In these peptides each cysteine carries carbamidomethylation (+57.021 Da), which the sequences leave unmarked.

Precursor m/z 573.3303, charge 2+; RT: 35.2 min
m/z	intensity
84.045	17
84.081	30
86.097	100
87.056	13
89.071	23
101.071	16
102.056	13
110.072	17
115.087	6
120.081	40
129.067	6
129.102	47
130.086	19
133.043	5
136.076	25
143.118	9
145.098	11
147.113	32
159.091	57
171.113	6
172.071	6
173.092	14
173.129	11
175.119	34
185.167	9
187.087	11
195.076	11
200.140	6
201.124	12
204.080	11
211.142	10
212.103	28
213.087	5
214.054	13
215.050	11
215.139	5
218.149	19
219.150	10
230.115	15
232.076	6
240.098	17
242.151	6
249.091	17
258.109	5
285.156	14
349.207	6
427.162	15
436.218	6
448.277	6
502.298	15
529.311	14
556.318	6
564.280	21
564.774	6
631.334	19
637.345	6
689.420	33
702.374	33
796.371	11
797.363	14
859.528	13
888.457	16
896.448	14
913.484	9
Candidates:
1) ATNGIIQVTTK | 99%
Mods: none | Molecular formula: C49H88N14O17 | Matched intensity: 35% | Cleavages seen: 6 of 10
Fragment annotation:
- imm(L/I), 86.097
- y1-H2O, 129.102
- y6, 689.420
- y1, 147.113
- imm(K-NH3), 84.081
- y1-NH3, 130.086
- imm(Q-NH3), 84.045
- imm(Q), 101.071
- b2, 173.092
- int NGI, 285.156
- y8, 859.528
- imm(N), 87.056
- a2, 145.098
- y3, 349.207
- y4, 448.277

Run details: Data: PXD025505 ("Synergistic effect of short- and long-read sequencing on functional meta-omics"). Recorded for this sample: organism: human gut metagenome; material: feces; clinical group: healthy; extract: protein fraction from sequential DNA/RNA/protein extraction, in-gel tryptic digest. For digestion, trypsin was used. Measured on Q Exactive HF.